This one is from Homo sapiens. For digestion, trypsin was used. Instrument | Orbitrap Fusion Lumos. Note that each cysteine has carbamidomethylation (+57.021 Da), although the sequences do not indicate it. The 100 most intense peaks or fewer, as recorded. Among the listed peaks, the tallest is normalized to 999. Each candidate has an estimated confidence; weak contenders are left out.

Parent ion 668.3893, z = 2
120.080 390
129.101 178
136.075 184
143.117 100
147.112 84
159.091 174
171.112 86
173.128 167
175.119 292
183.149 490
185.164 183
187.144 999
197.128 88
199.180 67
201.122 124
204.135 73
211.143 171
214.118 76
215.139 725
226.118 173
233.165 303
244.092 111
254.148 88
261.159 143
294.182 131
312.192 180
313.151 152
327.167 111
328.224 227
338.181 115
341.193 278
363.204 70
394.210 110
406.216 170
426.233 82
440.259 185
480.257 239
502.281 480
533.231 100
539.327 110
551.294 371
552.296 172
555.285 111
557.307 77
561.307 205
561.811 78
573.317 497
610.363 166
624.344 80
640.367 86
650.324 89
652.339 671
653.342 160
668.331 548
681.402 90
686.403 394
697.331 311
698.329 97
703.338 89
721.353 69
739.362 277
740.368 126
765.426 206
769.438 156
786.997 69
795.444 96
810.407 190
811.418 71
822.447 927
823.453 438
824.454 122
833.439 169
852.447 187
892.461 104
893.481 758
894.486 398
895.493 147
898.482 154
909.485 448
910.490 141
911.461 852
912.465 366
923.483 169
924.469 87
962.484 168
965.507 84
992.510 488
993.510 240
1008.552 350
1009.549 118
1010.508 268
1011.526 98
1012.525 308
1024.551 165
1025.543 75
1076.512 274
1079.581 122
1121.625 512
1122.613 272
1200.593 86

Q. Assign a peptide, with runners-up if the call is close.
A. TILVNNAAVVHGK
ID confidence: 0.99

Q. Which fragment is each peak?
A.
ion	m/z
y1 +K	147.11
y2 +G	204.14
y3 +H	341.19
y4 +V	440.26
y5 +V	539.33
y6 +A	610.36
y7 +A	681.40
y8 +N	795.44
y9 +N	909.49
y10 +V	1008.55
y11 +L	1121.63
b2 +TI	215.14
b3 +L	328.22
y1-H2O	129.10
y9-NH3	892.46
b2-H2O	197.13
a2	187.14
y9 isotope	910.49
y10 isotope	1009.55

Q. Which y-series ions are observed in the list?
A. y1, y2, y3, y4, y5, y6, y7, y8, y9, y10 and y11.

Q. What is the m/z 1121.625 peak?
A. m/z 1121.625 is identified as y11, representing the last 11 residues (LVNNAAVVHGK), charge 1+.

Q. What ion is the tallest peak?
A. m/z 187.144 = a2; the first 2 residues (TI), charge 1+, minus CO.